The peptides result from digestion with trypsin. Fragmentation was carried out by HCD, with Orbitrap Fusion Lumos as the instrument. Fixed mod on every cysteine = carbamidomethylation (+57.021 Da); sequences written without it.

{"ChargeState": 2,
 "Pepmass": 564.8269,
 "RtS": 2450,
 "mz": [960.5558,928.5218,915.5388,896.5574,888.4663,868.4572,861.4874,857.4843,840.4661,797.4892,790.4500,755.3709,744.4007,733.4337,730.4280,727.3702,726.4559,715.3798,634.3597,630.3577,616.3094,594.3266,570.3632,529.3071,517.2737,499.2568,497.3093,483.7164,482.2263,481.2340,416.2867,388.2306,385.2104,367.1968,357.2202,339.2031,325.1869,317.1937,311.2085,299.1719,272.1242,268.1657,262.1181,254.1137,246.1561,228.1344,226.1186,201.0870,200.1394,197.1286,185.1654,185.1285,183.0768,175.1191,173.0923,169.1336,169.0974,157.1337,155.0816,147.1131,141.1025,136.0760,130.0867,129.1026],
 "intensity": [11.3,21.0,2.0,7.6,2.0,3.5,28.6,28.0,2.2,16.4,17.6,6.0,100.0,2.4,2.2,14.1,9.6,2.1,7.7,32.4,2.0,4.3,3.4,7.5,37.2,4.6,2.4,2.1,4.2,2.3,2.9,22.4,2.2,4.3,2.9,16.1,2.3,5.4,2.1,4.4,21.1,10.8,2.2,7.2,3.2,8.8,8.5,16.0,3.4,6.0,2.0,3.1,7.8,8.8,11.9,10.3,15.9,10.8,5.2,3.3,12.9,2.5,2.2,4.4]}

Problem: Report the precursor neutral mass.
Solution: 1127.639 Da; that is (m/z − 1.00728) times 2.

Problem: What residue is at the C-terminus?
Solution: Lysine, K.

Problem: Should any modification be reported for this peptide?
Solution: Yes, this peptide carries oxidation on M8.

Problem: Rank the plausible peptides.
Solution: APVAGVAM(+15.99)GLVK [0.99]

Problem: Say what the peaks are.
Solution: y1 (147.1131); y4 (416.2867); y6 (634.3597); y7 (733.4337); y8 (790.4500); y9 (861.4874); y10 (960.5558); y11²⁺ (529.3071); b2 (169.0974); b3 (268.1657); b4 (339.2031); y1-H2O (129.1026); y1-NH3 (130.0867); y6-CH4SO (570.3632); y8-CH4SO (726.4559); y9-CH4SO (797.4892); y10-CH4SO (896.5574); y11-CH4SO²⁺ (497.3093); a2 (141.1025); a4 (311.2085); int(VAG) (228.1344); int(AGVA) (299.1719); int(PVAG) (325.1869)
Likely interfering peptide: EAAINLEAAAR, charge 2, m/z 564.80; its peaks: y1 (175.1191); b2 (201.0870); y2 (246.1561); b3 (272.1242); y3 (317.1937); b4 (385.2104); y4 (388.2306); y5 (517.2737); y6 (630.3577); y7 (744.4007); y8 (857.4843); y9 (928.5218)